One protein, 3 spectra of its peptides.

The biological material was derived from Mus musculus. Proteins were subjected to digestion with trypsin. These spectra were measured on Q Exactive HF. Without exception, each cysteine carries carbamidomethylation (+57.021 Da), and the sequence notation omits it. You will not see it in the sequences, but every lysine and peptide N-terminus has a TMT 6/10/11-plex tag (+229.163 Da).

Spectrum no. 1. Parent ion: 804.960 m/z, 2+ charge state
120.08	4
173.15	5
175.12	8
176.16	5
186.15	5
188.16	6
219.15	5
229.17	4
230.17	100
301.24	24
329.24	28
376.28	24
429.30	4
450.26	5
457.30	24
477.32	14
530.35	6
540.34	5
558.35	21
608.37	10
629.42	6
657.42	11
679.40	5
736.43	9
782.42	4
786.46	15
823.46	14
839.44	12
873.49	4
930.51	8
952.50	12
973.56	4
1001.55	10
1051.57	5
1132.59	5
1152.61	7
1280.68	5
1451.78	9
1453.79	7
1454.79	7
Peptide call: VQTVESGAMTK
P(correct): 99%
Peaks accounted for:
tag ion 230.17
a1 301.24
b1 329.24
y1 376.28
a2 429.30
b2 457.30
y2 477.32
a3 530.35
b3-H2O 540.34
b3 558.35
y3 608.37
a4 629.42
b4 657.42
y4 679.40
y5 736.43
b5 786.46
y6 823.46
b6 873.49
b7 930.51
y7 952.50
a8 973.56
b8 1001.55
y8 1051.57
b9 1132.59
y9 1152.61
y10 1280.68

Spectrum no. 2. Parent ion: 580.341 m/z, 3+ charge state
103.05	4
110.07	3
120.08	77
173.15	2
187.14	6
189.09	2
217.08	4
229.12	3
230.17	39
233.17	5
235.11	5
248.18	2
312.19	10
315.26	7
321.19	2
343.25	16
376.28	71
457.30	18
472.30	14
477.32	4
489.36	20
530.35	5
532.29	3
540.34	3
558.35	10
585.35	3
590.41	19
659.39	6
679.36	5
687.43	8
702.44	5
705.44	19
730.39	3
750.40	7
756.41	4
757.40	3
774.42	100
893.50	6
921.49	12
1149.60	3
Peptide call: LNTTDFLDTIK
P(correct): 99%
Peaks accounted for:
imm. F 120.08
int TD-CO 189.09
int TD 217.08
int LD 229.12
tag ion 230.17
a1 315.26
b1 343.25
y1 376.28
b2 457.30
y2 489.36
a3 530.35
y7-NH3^2 532.29
b3-H2O 540.34
b3 558.35
y3 590.41
b4 659.39
y4-H2O 687.43
y4 705.44
b5-H2O 756.41
b5-NH3 757.40
b5 774.42
a6 893.50
b6 921.49
b8 1149.60

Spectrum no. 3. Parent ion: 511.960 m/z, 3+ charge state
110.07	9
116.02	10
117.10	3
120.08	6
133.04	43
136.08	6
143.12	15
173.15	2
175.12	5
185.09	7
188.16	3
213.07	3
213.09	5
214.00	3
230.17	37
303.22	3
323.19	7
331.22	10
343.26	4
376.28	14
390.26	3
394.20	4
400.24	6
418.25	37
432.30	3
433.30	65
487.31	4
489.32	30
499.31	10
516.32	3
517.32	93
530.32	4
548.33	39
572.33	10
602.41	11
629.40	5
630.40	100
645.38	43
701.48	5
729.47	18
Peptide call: TSVLVCPDGK
P(correct): 90%
Peaks accounted for:
imm. C(cam) 133.04
int PD-CO 185.09
int PD 213.09
tag ion 230.17
a1 303.22
y4^2 323.19
b1 331.22
y1 376.28
a2 390.26
y5-H2O^2 394.20
b2-H2O 400.24
b2 418.25
y2 433.30
a3 489.32
b3-H2O 499.31
b3 517.32
y3-H2O 530.32
y3 548.33
a4 602.41
b4 630.40
y4 645.38
a5 701.48
b5 729.47

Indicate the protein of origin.
Isocitrate dehydrogenase [NADP], mitochondrial (Idh2, P54071).

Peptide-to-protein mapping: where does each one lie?
TSVLVCPDGK (331-340), VQTVESGAMTK (403-413), LNTTDFLDTIK (432-442).

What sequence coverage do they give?
Together they cover 32 out of 452 residues (7%).